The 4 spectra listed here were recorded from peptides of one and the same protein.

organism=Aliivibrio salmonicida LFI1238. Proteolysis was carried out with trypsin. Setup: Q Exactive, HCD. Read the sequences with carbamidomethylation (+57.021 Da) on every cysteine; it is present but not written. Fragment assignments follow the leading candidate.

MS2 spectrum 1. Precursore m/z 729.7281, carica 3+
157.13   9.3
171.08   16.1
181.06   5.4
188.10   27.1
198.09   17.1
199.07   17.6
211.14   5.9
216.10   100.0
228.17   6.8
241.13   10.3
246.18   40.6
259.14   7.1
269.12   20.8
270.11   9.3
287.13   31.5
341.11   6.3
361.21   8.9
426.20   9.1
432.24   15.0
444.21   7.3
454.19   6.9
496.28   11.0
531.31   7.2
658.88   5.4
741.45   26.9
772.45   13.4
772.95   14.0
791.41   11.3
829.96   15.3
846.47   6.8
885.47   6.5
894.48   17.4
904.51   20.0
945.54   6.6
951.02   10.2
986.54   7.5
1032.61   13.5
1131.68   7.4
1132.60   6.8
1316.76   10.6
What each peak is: 246.18 = y2 +VK, 361.21 = y3 +D, 432.24 = y4 +A, 531.31 = y5 +V, 741.45 = y7 +PL, 904.51 = y8 +Y, 1032.61 = y9 +K, 1131.68 = y10 +V, 1316.76 = y12 +GQ, 658.88 = y12^2+, 772.45 = y15^2+ +GGI, 829.96 = y16^2+ +D, 894.48 = y17^2+ +E, 951.02 = y18^2+ +I, 986.54 = y19^2+ +A, 216.10 = b2 +NT, 287.13 = b3 +A, 228.17 = y2-18, 885.47 = y17-18^2+, 198.09 = b2-18, 199.07 = b2-17, 269.12 = b3-18, 270.11 = b3-17, 188.10 = a2, 259.14 = a3, 211.14 = PL internal, 496.28 = PLVAD internal, 772.95 = y15^2+ M+1
Candidate: NTAIEDGGIGQVKYPLVADVK, 99%

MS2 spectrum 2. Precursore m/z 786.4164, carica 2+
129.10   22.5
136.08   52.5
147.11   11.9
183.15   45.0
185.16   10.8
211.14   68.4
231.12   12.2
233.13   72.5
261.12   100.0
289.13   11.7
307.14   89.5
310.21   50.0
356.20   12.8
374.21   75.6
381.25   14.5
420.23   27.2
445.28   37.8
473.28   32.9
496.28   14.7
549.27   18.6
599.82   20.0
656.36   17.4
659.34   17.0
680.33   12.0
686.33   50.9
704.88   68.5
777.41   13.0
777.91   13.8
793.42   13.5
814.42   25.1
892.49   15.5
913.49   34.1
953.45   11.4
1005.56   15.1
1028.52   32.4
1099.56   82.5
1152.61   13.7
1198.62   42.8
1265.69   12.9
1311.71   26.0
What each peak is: 147.11 = y1 +K, 307.14 = y2 +C, 420.23 = y3 +I, 549.27 = y4 +E, 686.33 = y5 +H, 814.42 = y6 +K, 913.49 = y7 +V, 1028.52 = y8 +D, 1099.56 = y9 +A, 1198.62 = y10 +V, 599.82 = y10^2+, 1311.71 = y11 +L, 656.36 = y11^2+, 704.88 = y12^2+ +P, 261.12 = b2 +YP, 374.21 = b3 +L, 473.28 = b4 +V, 659.34 = b6 +AD, 1152.61 = b10, 1265.69 = b11 +I, 129.10 = y1-18, 289.13 = y2-18, 356.20 = b3-18, 1005.56 = b9-18, 233.13 = a2, 445.28 = a4, 777.41 = prec-18^2+, 183.15 = PL-28 internal, 211.14 = PL internal, 310.21 = PLV internal, 381.25 = PLVA internal, 496.28 = PLVAD internal, 136.08 = Y immonium, 777.91 = prec-18^2+ M+1
Candidate: YPLVADVKHEICK, 99%

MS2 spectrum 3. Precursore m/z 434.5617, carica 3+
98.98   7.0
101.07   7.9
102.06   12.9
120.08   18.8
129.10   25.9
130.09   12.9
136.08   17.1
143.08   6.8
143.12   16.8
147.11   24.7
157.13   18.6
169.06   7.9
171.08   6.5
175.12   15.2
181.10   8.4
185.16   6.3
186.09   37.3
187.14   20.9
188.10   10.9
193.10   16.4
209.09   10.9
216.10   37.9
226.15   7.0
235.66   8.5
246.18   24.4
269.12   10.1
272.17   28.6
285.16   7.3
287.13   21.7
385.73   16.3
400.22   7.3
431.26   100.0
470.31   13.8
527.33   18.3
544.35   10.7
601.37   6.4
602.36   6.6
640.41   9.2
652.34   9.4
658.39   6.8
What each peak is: 147.11 = y1 +K, 246.18 = y2 +V, 431.26 = y4 +GQ, 544.35 = y5 +I, 601.37 = y6 +G, 658.39 = y7 +G, 216.10 = b2 +NT, 287.13 = b3 +A, 400.22 = b4 +I, 129.10 = y1-18, 130.09 = y1-17, 269.12 = b3-18, 188.10 = a2, 186.09 = GQ internal, 285.16 = GQV internal, 101.07 = Q immonium, 102.06 = E immonium
Candidate: NTAIEDGGIGQVK, 99%

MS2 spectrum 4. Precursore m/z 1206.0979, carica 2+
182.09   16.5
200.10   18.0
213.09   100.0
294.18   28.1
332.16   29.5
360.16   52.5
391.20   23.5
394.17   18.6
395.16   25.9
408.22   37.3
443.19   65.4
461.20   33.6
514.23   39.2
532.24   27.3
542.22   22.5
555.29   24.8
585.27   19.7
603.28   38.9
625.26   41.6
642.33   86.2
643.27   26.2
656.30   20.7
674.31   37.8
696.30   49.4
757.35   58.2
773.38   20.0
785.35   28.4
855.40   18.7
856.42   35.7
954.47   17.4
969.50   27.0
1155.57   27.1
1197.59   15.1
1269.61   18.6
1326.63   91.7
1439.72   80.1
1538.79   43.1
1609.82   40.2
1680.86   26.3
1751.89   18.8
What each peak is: 294.18 = y2 +FK, 408.22 = y3 +N, 555.29 = y4 +F, 642.33 = y5 +S, 757.35 = y6 +D, 856.42 = y7 +V, 969.50 = y8 +I, 1155.57 = y10 +GE, 1269.61 = y11 +N, 1326.63 = y12 +G, 1439.72 = y13 +L, 1538.79 = y14 +V, 1609.82 = y15 +A, 1680.86 = y16 +A, 1751.89 = y17 +A, 200.10 = b2 +QA, 391.20 = y3-17, 182.09 = b2-18, 394.17 = b4-18, 395.16 = b4-17, 542.22 = b5-17, 643.27 = b6-17, 785.35 = b8-17, 855.40 = b9-18, 954.47 = b10-18, 1197.59 = prec-17^2+, 213.09 = PD internal, 360.16 = PDF internal, 461.20 = PDFT internal, 532.24 = PDFTA internal, 603.28 = PDFTAA internal
Candidate: QAPDFTAAAVLGNGEIVDSFNFK, 99%

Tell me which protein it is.
Thioredoxin peroxidase (VSAL_I2441, B6EK71).

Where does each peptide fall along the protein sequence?
QAPDFTAAAVLGNGEIVDSFNFK (7-29), NTAIEDGGIGQVK (87-99), NTAIEDGGIGQVKYPLVADVK (87-107), YPLVADVKHEICK (100-112).

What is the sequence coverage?
In residues: 49 of 202, or 24%.